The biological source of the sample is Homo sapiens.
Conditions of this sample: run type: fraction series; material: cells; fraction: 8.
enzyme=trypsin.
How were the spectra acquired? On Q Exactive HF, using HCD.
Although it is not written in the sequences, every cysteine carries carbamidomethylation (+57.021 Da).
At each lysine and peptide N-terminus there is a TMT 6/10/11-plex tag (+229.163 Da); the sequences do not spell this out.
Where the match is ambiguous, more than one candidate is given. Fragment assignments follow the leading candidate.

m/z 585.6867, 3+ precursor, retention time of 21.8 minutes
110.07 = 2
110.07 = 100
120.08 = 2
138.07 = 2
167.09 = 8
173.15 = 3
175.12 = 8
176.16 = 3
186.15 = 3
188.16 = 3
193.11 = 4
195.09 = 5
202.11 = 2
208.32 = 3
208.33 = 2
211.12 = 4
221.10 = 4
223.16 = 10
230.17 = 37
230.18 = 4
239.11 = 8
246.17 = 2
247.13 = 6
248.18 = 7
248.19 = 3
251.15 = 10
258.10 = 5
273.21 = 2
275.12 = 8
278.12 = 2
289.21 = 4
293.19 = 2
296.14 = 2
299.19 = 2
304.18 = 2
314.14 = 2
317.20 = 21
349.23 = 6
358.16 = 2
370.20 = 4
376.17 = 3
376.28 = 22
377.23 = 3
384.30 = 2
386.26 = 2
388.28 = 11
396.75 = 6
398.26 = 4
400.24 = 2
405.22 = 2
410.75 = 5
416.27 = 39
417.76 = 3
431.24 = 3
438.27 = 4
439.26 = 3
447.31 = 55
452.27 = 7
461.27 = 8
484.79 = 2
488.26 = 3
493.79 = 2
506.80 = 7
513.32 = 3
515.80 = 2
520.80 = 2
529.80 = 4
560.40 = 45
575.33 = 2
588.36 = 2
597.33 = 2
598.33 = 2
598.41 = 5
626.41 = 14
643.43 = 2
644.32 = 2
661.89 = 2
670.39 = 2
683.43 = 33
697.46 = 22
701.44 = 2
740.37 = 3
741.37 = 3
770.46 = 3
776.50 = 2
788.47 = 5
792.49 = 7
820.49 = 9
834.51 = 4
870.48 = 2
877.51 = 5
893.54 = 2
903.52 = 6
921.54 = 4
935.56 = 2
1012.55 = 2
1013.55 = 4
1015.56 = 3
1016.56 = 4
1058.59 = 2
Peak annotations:
110.07 → imm. H
167.09 → internal-GH-CO
195.09 → internal-GH
211.12 → internal-HT-CO
221.10 → internal-HT-H2O
223.16 → internal-HL-CO
230.17 → whole tag
239.11 → internal-HT
247.13 → internal-HH-CO
251.15 → internal-HL
275.12 → internal-HH
278.12 → internal-GHT-H2O
289.21 → a1
296.14 → internal-GHT
317.20 → b1
349.23 → y4++
358.16 → internal-HTH-H2O
376.17 → internal-HTH
376.28 → y1
388.28 → a2
398.26 → b2-H2O
405.22 → internal-PLGH
410.75 → b6++
416.27 → b2
417.76 → y5++
447.31 → y2
452.27 → b7-H2O++
461.27 → b7++
513.32 → b3
520.80 → b8-H2O++
529.80 → b8++
560.40 → y3
598.33 → b9++
598.41 → a4
626.41 → b4
670.39 → y10++
683.43 → b5
697.46 → y4
792.49 → a6
820.49 → b6
834.51 → y5
893.54 → a7
903.52 → b7-H2O
921.54 → b7
935.56 → y6
1058.59 → b8
Call: SVPLGHTHHLAK - near certain, 99%
Mods: only the fixed ones
Molecular formula: C74[13C]8H133N21[15N]2O19
Error: +1.5 ppm
Bonds covered: 11 of 11
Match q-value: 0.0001
Source protein: Importin-4 (IPO4, Q8TEX9)
Residues: 446-457
Protein's organism: Homo sapiens
Neutral mass: 1754.038 Da
Order taken from the database: none